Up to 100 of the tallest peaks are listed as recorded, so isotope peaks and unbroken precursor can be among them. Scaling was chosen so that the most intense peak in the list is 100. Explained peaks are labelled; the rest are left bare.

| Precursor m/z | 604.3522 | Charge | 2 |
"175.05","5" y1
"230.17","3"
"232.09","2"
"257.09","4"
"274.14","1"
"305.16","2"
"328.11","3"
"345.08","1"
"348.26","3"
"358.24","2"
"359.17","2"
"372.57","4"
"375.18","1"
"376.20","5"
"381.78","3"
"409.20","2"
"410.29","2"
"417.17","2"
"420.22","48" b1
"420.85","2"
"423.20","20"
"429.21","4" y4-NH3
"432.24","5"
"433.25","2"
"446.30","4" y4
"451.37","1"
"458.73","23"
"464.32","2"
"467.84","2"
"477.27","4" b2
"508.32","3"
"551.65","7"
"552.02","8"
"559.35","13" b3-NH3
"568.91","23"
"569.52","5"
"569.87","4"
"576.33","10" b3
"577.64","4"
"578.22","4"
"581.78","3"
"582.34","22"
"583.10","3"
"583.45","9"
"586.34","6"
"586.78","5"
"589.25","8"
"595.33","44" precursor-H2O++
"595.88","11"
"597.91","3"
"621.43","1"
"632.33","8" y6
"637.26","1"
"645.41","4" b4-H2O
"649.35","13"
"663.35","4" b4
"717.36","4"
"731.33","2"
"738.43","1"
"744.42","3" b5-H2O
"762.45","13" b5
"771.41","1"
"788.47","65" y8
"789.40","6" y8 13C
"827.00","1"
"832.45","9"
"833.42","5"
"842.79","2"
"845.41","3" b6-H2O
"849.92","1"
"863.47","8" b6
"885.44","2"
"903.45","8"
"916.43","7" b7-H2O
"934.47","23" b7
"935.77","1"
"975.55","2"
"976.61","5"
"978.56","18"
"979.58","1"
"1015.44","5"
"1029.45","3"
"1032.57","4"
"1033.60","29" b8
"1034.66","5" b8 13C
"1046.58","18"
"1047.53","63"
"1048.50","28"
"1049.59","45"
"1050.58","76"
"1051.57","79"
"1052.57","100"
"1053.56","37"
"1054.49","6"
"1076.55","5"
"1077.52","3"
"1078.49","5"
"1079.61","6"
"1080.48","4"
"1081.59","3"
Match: (tmtpro)-DGVSVTAVR
Certainty: 0.99
Chemical formula: C45[13C]7H91N13[15N]2O17 | Error: +0.5 ppm | Cleavages seen: 8 of 8 | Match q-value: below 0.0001 | Source protein: PF00070 family, FAD-dependent NAD(P)-disulfide oxidoreductase (KY5_7475, A0A291QM00) | Taxon: Streptomyces formicae | Residues the ladder does not order: none

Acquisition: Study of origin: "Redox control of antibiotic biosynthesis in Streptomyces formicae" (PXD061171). The sample was prepared from Streptomyces formicae. Recorded for this sample: material: whole-cell biomass; medium: SFM agar; time: 5 days growth. Enzyme: trypsin. Which instrument and fragmentation? Orbitrap Eclipse and CID. MS2 resolution: low (0.5 m/z tolerance).